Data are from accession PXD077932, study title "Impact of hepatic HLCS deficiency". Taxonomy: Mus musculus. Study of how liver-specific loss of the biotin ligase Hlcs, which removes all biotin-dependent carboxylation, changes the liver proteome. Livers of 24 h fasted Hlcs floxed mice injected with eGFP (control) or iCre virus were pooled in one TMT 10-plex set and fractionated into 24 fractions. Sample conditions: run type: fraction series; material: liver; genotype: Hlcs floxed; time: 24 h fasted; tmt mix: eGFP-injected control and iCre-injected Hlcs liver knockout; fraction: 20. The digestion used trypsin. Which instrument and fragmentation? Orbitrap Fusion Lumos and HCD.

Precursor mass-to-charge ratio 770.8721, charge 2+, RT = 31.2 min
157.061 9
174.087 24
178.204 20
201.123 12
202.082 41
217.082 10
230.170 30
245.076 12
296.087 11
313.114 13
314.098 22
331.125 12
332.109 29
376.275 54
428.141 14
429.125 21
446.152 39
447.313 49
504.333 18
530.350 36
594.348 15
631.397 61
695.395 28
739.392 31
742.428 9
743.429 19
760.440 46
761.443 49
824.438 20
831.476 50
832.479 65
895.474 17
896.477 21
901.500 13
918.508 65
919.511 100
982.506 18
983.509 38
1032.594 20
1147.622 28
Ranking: {"NSEDLSAETM[+15.9949]AK[+229.1629]": 0.99}
Chemical formula: C59[13C]4H106N15[15N]O26S | Theoretical neutral mass: 1539.7289 Da | Mass error: +0.5 ppm | Intensity explained: 59% | Protein match: Protein phosphatase methylesterase 1 (Ppme1, Q8BVQ5) | Position in protein: 122-133 | Protein's organism: Mus musculus
Marked peaks:
918.508 → y7-CH4SO
631.397 → y4-CH4SO
376.275 → y1
831.476 → y6-CH4SO
447.313 → y2
760.440 → y5-CH4SO
202.082 → b2
446.152 → b4
530.350 → y3-CH4SO
230.170 → whole tag
332.109 → int(SED)
695.395 → y4
174.087 → a2
314.098 → b3-NH3
429.125 → b4-NH3
824.438 → y5
982.506 → y7
895.474 → y6
594.348 → y3
428.141 → b4-H2O
313.114 → b3-H2O
331.125 → b3